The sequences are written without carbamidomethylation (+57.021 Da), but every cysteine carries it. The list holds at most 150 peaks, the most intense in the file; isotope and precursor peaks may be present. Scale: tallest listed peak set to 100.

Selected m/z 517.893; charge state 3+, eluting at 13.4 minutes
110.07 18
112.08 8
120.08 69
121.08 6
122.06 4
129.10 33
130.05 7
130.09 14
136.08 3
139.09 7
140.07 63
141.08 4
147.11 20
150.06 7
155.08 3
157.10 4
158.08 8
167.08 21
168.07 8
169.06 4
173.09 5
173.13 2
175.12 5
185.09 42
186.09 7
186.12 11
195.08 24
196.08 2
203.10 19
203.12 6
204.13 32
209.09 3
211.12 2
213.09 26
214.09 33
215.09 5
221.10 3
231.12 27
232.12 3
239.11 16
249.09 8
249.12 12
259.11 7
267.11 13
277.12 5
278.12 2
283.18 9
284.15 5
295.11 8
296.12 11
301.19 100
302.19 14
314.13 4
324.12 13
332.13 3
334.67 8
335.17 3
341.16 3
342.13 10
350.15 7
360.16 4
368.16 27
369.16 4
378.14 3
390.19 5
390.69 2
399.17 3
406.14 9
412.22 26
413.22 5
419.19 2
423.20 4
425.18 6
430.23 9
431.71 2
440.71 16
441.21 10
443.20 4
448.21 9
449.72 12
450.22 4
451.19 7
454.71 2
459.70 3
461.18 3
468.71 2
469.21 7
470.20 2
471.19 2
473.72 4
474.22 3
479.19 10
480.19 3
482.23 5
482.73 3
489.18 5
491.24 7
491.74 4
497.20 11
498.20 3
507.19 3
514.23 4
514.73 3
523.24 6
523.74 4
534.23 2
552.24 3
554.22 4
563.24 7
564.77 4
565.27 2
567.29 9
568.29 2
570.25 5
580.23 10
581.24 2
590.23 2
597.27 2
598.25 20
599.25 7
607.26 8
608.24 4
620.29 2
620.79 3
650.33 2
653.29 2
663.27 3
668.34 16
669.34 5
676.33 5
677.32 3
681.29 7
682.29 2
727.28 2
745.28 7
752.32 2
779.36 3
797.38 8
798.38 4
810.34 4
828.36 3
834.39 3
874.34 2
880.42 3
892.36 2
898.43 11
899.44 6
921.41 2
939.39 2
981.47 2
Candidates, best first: {"ETEFM[Oxidation]TETHEPGK": 0.99}
Modifications: oxidation on M5
Monoisotopic mass: 1550.6559 Da
Cleavages seen: 9 of 12
Precursor neutral mass: 1550.657 Da
Residues whose order the peaks leave open: E1-F4
Ion assignments: 301.19 y3+ | 120.08 imm. F | 129.10 y1-H2O+ | 204.13 y2+ | 368.16 int. ETH | 412.22 y4-H2O+ | 213.09 b2-H2O+ | 147.11 y1+ | 203.10 a2+ | 110.07 imm. H | 668.34 y6+ | 440.71 y8-H2O++ | 302.19 y3+ M+1 | 130.09 y1-NH3+ | 449.72 y8++ | 898.43 y8+ | 186.12 y2-H2O+ | 497.20 int. ETHE | 342.13 b3-H2O+ | 441.21 y8-H2O++ M+1 | 567.29 y5+ | 430.23 y4+ | 283.18 y3-H2O+ | 797.38 y7+ | 334.67 y6++ | 491.24 y9-CH4SO++ | 469.21 int. TETH | 350.15 int. ETH-H2O | 121.08 imm. F M+1 | 523.24 y9++ | 413.22 y4-H2O+ M+1 | 284.15 y5++ | 390.19 y7-H2O++ | 669.34 y6+ M+1 | 514.23 y9-H2O++ | 491.74 y9-CH4SO++ M+1 | 369.16 int. ETH M+1 | 798.38 y7+ M+1 | 450.22 y8++ M+1 | 523.74 y9++ M+1 | 779.36 y7-H2O+ | 514.73 y9-H2O++ M+1 | 880.42 y8-H2O+ | 335.17 y6++ M+1 | 498.20 int. ETHE M+1 | 650.33 y6-H2O+ | 568.29 y5+ M+1 | 390.69 y7-H2O++ M+1 | 981.47 y9-CH4SO+

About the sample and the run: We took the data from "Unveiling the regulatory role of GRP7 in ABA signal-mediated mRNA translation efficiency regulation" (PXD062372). The sample derives from Arabidopsis thaliana. The study examines how abscisic acid signalling regulates mRNA translation efficiency in Arabidopsis through the RNA-binding proteins GRP7 and GRP8. In this proteomics part, FLAG-tagged ribosomal protein eL18 was immunoprecipitated from transgenic seedlings to identify ribosome-associated proteins, with wild-type Col-0 seedlings as the negative control. Recorded for this sample: material: seedlings, 3 days old; strain: Col-0; genotype: wild type (no FLAG tag); extract: anti-FLAG immunoprecipitate; method: in-gel digest, nanoLC-MS/MS Q Exactive. The protease used was trypsin. Peptide fragmentation: HCD.